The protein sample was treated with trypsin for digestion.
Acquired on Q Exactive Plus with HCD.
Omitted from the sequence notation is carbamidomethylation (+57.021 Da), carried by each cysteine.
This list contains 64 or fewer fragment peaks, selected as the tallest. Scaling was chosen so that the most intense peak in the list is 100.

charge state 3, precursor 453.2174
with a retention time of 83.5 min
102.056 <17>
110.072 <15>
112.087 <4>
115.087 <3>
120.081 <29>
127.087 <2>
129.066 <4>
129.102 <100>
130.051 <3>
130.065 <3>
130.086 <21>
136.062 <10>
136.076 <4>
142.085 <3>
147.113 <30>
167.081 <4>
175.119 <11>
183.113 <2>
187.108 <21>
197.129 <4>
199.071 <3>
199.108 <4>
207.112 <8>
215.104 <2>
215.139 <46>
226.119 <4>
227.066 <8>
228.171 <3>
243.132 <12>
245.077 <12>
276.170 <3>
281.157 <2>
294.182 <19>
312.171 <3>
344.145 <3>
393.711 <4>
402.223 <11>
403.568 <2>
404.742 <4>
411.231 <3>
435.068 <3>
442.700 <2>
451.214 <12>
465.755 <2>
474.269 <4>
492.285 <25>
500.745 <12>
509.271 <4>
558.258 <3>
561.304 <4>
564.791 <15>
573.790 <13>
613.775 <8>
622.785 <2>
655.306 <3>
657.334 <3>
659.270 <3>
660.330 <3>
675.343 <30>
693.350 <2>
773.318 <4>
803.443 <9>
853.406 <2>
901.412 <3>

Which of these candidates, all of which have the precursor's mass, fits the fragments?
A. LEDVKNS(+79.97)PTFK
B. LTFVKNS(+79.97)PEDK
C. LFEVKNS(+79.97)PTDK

(A)
Compare the matched b and y ions: 11 for A, 3 for B and 2 for C.

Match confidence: high
Peak assignments:
129.10  y1-H2O
215.14  a2
147.11  y1
675.34  y6-H3PO4
120.08  imm. F
492.29  y4
130.09  y1-NH3
187.11  internal DV-CO
294.18  y2
102.06  imm. E
573.79  y10-H3PO4++
451.21  y7++
500.75  y8++
243.13  b2
245.08  internal ED
402.22  y7-H3PO4++
803.44  y7-H3PO4
613.78  y10-H2O++
227.07  internal ED-H2O
561.30  y5-H3PO4
509.27  y9-H3PO4++
474.27  y4-H2O
199.11  internal PT
773.32  y6
276.17  y2-H2O
901.41  y7
558.26  y9++
344.15  internal EDV
659.27  y5
228.17  internal VK
281.16  y5-H3PO4++
442.70  y7-NH3++
215.10  internal DV
622.79  y10++